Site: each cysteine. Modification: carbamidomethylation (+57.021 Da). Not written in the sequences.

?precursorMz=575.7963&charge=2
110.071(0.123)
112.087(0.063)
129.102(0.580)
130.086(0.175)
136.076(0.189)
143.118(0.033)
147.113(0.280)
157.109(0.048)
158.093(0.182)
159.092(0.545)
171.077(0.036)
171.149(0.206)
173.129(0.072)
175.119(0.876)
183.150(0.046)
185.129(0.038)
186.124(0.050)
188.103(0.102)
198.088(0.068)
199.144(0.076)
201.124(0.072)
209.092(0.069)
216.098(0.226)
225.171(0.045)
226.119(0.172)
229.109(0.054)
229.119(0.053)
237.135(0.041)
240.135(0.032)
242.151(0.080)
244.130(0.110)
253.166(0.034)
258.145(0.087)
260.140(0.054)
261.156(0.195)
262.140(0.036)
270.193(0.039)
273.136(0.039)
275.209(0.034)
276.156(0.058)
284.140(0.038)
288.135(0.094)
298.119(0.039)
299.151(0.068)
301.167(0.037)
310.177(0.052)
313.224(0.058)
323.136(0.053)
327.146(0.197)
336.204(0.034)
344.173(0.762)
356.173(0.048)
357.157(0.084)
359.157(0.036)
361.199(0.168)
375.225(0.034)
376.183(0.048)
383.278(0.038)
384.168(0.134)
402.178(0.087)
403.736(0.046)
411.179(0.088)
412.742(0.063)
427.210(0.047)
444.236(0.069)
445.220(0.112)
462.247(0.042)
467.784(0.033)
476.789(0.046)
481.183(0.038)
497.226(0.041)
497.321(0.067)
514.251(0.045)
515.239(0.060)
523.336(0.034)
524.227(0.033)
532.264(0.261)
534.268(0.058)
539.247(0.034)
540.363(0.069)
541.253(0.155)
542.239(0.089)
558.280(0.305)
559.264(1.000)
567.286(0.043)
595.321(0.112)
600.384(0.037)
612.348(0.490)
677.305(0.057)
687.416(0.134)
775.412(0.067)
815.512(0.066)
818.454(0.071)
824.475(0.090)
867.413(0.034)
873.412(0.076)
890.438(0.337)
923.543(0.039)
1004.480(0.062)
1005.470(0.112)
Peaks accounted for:
y1: 147.113
y2: 261.156
y3: 376.183
y4: 539.247
b2: 270.193
b3: 383.278
b4: 497.321
b5: 612.348
b6: 775.412
b7: 890.438
b8: 1004.480
y1-H2O: 129.102
y1-NH3: 130.086
y2-NH3: 244.130
y3-NH3: 359.157
b2-NH3: 253.166
b5-NH3: 595.321
b7-NH3: 873.412
prec-NH3++: 567.286
R-NH3 immonium: 112.087
Y immonium: 136.076
Proposed peptide: RLLNDYDNK
Chance of being right: 0.99
Intensity explained: 25%; Protein's organism: Fusobacterium nucleatum; Measured neutral mass: 1149.578 Da
Further peaks fit a co-eluting peptide: KVVHSALGALR (2+, m/z 575.86): y1 175.119, y6 600.384, y7 687.416, y8 824.475, y9 923.543

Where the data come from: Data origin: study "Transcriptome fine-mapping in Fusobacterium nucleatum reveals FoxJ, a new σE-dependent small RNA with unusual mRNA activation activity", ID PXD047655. This sample is of Fusobacterium nucleatum subsp. nucleatum ATCC 23726 origin. Sample conditions: strain: ATCC 23726; material: cells; genome: NZ_CP028109.1. Enzymatic digestion was performed using trypsin. Acquired on Orbitrap Fusion with HCD.